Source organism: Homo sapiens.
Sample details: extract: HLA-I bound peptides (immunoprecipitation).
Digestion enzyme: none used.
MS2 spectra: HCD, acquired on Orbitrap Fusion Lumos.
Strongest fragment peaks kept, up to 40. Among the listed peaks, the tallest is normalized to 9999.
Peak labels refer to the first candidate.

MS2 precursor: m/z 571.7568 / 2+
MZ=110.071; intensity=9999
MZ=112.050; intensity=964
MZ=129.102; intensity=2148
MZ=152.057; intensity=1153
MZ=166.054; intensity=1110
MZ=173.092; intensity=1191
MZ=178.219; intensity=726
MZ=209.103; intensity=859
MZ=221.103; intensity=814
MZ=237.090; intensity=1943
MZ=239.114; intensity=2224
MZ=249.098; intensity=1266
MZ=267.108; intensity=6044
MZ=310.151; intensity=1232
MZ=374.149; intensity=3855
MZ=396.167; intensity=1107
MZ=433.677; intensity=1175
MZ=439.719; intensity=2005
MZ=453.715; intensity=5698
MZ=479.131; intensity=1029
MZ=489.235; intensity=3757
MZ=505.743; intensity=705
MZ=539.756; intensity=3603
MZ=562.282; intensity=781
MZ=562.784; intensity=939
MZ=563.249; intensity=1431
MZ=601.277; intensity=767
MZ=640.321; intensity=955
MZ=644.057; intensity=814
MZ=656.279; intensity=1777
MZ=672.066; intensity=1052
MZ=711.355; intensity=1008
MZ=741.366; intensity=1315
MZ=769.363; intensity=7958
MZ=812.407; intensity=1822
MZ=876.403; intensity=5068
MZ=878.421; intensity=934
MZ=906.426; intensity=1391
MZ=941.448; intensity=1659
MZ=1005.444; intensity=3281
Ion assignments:
110.071 → immonium H
166.054 → y1
173.092 → y2-CH4SO
209.103 → int. HA
237.090 → y2
239.114 → a2
249.098 → b2-H2O
267.108 → b2
310.151 → y3-CH4SO
374.149 → y3
396.167 → b3-H2O
453.715 → b7 2+
489.235 → b8 2+
539.756 → p-CH4SO 2+
563.249 → p-NH3 2+
601.277 → y5
656.279 → b5
741.366 → a6
769.363 → b6
812.407 → y7-CH4SO
876.403 → y7
878.421 → a7
906.426 → b7
941.448 → y8-CH4SO
1005.444 → y8
Call: HEFQNLHAM(ox)
Match probability: 99%
Mass error: +1.4 ppm; Matched intensity: 81%; Bonds covered: 7 of 8; Source protein: Glycogen [starch] synthase, liver (GYS2, P54840); Location: 291-299; Protein's organism: Homo sapiens; Precursor neutral mass: 1141.499 Da; Stretches of unproven order: F3-Q4